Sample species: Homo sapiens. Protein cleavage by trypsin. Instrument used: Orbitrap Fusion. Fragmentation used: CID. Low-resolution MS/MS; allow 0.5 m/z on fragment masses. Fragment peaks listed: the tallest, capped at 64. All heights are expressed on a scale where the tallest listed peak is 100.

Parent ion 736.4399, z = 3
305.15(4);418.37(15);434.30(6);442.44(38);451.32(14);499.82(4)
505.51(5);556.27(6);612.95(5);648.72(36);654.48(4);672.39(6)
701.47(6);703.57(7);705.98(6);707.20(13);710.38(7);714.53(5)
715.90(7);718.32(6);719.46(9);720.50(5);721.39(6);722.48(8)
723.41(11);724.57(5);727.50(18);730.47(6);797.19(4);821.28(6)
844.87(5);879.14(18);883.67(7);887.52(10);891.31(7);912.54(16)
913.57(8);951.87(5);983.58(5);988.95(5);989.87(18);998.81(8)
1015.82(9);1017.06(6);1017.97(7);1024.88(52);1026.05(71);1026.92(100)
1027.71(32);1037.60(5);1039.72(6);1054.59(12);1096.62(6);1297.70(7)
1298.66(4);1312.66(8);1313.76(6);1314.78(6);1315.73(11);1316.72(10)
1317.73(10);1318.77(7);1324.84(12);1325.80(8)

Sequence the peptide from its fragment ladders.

Neutral precursor mass: 2206.298 Da, from m/z 736.4399 at charge 3+.

y fragments, read from the C-terminus, starting with one water and one proton (19.018):
y1 451.32: +432.30 = K(+304.21)
y2 883.67: +432.35 = K(+304.21)
y3 998.81: +115.14 = D
The whole peptide (MH+) lies 1208.50 above the last y ion, matching an unresolved gap

The b series goes from the N-terminus, and its starting value is a proton (1.007):
b1 434.30: +433.29 = E with the terminal +304.21
b3 710.38: +276.08 = a gap that may be E + F, or E + M(+15.99), or L/I + Y (this step gives no order)
b5 912.54: +202.16 = a gap that may be A + M, or D + S, or T + T (this step gives no order)
b6 983.58: +71.04 = A
b7 1096.62: +113.04 = L/I
b9 1324.84: +228.22 = a gap that may be D + L/I, or E + V, or M + P, or N + N (this step gives no order)
Step from the last b ion to MH+ less water: 864.45 = perhaps K(+304.21) + K(+304.21)

Between the cleavages of b 1096.62 and y 998.81, by the precursor mass: 112.88 = L/I

Result: [+304.2071]-E[276.08 Da][202.16 Da]ALLDK[+304.2071]K[+304.2071], incomplete where a mass is shown. L is written for L/I.

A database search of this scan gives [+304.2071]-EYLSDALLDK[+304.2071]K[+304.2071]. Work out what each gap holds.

Gap 276.08 -> YL (276.147)
Gap 202.16 -> SD (202.059)
Whole peptide: calculated 2206.303 Da, measured 2206.298.

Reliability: 99%
Peak identities: 451.32 (y1 +K[+304.2071]); 883.67 (y2 +K[+304.2071]); 442.44 (y2^2); 998.81 (y3 +D); 612.95 (y5^2 +LL); 648.72 (y6^2 +A); 705.98 (y7^2 +D); 887.52 (y10^2 +YLS); 434.30 (b1 +[+304.2071]-E); 710.38 (b3 +YL); 912.54 (b5 +SD); 983.58 (b6 +A); 1096.62 (b7 +L); 1324.84 (b9 +LD); 913.57 (b5 isotope); 1325.80 (b9 isotope)